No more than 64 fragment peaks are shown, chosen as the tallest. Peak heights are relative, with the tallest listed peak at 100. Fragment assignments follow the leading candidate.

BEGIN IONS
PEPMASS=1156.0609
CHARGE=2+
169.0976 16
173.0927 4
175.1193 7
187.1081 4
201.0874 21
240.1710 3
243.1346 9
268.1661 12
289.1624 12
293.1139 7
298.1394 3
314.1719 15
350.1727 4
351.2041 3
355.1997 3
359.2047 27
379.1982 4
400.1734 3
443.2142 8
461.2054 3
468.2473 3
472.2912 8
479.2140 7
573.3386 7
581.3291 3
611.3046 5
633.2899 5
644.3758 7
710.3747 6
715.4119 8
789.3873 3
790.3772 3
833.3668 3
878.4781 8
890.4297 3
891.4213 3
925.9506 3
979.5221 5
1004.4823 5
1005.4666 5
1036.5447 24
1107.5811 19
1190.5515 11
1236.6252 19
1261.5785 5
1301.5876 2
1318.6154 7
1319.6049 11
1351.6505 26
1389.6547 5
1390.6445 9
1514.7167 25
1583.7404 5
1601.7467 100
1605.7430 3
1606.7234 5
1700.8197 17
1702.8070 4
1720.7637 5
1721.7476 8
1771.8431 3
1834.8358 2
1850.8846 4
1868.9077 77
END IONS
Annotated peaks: y1 +R (175.1193); y3 +PS (359.2047); y4 +L (472.2912); y5 +T (573.3386); y6 +A (644.3758); y7 +A (715.4119); y8 +Y (878.4781); y9 +T (979.5221); y10 +G (1036.5447); y11 +A (1107.5811); y12 +E (1236.6252); y13 +D (1351.6505); y14 +Y (1514.7167); y15 +S (1601.7467); y16 +V (1700.8197); y17 +A (1771.8431); y18 +P (1868.9077); b2 +AE (201.0874); b3 +L (314.1719); b4 +E (443.2142); b6 +PA (611.3046); b7 +V (710.3747); y15-H2O (1583.7404); y18-H2O (1850.8846); y18-H2O++ (925.9506); b17-H2O (1720.7637); a2 (173.0927); int(PA) (169.0976); int(VS) (187.1081); int(EL) (243.1346); int(PAV) (268.1661); int(EPA) (298.1394); int(VSY) (350.1727); int(PAVS) (355.1997); int(PAVSYD) (633.2899)
Peptide matches:
1. AELEPAVSYDEAGTYAATLPSR (confidence 0.99)
PTMs: none
Theoretical neutral mass: 2310.1016 Da
Explained intensity: 78%
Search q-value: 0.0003
Measured neutral mass: 2310.107 Da
Order not fixed by the main ion series: A1-E2, P20-S21

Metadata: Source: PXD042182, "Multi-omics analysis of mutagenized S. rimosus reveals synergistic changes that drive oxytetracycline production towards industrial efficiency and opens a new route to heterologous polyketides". The sample was obtained from Streptomyces rimosus subsp. rimosus. Sample conditions: material: cells. Proteins were cut into peptides with trypsin. The mass spectrometer was Q Exactive HF. Peaks come from MaxQuant's processed lists, in which most multiply charged fragments are given as 1+.